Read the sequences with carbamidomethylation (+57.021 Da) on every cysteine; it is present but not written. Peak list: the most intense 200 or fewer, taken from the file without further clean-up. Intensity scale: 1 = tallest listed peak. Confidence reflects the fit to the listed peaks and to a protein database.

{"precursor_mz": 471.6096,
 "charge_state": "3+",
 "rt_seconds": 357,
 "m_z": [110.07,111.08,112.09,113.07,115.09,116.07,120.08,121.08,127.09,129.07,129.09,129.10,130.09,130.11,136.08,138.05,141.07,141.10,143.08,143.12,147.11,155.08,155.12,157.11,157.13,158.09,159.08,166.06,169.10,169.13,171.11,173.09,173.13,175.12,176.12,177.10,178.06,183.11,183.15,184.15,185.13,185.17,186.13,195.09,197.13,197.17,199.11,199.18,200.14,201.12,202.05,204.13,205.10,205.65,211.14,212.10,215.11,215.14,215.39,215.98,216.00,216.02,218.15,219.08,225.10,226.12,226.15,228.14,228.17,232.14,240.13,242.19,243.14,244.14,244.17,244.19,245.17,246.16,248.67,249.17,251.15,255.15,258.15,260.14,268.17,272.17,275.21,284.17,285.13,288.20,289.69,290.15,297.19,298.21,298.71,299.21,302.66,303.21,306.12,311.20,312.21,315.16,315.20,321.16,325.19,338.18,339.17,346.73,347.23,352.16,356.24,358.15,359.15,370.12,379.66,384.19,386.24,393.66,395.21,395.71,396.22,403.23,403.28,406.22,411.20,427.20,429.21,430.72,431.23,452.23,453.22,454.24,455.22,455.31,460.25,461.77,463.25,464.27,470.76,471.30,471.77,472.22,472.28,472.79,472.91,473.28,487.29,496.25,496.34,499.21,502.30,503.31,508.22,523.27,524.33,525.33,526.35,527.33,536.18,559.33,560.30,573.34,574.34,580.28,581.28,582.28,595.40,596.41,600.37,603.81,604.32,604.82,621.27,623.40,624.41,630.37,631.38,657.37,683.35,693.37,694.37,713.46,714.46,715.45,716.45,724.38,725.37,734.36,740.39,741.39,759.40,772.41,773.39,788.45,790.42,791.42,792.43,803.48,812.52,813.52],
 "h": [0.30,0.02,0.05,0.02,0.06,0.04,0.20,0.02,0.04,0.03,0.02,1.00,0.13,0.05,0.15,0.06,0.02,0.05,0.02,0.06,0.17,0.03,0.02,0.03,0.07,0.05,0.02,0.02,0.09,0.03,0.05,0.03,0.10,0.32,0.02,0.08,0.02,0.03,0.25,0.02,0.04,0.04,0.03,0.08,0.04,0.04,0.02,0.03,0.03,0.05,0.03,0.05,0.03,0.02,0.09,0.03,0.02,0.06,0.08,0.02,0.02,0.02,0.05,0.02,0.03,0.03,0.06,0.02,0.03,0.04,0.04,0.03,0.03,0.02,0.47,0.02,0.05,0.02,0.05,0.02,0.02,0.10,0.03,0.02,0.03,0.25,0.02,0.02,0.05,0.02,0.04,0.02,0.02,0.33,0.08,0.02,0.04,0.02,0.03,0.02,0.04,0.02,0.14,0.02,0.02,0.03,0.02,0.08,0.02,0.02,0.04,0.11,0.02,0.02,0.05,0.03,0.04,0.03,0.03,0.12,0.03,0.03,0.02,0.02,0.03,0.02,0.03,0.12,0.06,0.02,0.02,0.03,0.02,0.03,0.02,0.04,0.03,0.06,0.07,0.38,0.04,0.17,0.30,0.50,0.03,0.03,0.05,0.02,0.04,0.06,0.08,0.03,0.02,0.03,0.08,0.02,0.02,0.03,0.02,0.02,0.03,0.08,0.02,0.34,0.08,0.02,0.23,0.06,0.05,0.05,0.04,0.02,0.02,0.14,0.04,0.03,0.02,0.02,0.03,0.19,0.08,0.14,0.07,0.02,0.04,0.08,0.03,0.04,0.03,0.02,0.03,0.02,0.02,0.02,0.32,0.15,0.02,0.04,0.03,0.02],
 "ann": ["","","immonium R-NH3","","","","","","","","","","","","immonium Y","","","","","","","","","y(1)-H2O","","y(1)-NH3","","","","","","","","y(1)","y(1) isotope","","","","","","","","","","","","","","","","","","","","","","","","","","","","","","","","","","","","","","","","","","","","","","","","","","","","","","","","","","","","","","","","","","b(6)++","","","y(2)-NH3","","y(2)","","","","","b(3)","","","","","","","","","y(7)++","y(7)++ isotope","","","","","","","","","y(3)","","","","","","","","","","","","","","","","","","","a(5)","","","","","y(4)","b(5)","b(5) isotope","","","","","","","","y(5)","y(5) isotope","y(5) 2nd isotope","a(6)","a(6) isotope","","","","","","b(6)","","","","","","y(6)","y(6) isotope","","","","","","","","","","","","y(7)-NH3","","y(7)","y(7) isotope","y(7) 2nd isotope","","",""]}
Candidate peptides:
1) RAKPAVPLGANYR (0.99)
Calculated mass: 1411.8048 Da
Matched intensity: 21%
Bond coverage: 9 of 12
Neutral mass: 1411.807 Da

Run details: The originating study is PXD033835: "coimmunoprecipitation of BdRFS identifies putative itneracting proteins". The sample was sourced from Brachypodium distachyon. Conditions of this sample: material: leaf; health: healthy; extract: co-immunoprecipitation eluate, in-gel trypsin digest. enzyme=trypsin. Note that the data were acquired on Q Exactive HF with HCD fragmentation.